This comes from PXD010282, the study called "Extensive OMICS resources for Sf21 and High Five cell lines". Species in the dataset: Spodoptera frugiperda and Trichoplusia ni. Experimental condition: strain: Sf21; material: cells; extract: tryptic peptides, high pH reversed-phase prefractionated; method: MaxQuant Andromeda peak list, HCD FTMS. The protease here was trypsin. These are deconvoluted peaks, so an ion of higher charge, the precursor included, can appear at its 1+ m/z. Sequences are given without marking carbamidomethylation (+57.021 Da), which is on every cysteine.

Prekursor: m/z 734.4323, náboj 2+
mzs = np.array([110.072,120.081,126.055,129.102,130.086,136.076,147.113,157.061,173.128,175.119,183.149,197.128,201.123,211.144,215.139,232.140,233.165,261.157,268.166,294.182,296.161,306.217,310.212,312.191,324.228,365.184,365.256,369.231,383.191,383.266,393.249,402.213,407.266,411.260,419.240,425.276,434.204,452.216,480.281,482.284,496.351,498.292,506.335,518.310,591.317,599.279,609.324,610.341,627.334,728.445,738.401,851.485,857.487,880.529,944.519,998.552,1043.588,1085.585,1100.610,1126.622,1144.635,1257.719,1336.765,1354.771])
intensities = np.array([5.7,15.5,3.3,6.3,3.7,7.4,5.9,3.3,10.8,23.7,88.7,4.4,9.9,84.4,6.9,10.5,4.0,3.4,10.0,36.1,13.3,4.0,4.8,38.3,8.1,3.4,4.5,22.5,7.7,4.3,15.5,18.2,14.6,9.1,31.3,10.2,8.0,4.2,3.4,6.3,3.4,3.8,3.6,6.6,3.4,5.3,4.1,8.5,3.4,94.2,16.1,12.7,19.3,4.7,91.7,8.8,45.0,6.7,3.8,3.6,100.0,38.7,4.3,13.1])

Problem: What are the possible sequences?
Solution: IPITVSEPIVPFR
Reliability: 99%

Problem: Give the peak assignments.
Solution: 1144.635 = y10, 728.445 = y6, 944.519 = y8, 183.149 = a2, 211.144 = b2, 1043.588 = y9, 1257.719 = y11, 312.191 = internal-PIT, 294.182 = internal-PIT-18, 419.240 = y3, 175.119 = y1, 857.487 = y7, 402.213 = y3-17, 120.081 = F immonium, 407.266 = b4-18, 1354.771 = y12, 173.128 = internal-TV-28, 425.276 = b4, 201.123 = internal-TV, 411.260 = internal-PITV, 324.228 = b3, 215.139 = internal-IT, 518.310 = y4, 310.212 = internal-PIV, 197.128 = internal-VP, 1336.765 = y12-18, 306.217 = b3-18, 498.292 = internal-PITVS, 506.335 = b5-18, 1126.622 = y10-18, 627.334 = internal-PITVSE

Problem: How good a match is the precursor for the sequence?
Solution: Computed m/z 734.4321, giving +0.2 ppm error.

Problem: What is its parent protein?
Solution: Ribosome assembly protein 1 (LOC118273875, A0A9R0EBM1, Spodoptera frugiperda), residues 663 to 675 (other genes whose proteins hold it: 1).

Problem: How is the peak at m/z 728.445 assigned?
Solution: m/z 728.445 is identified as y6, representing the last 6 residues (PIVPFR), charge 1+.

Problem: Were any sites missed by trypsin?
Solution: None were missed.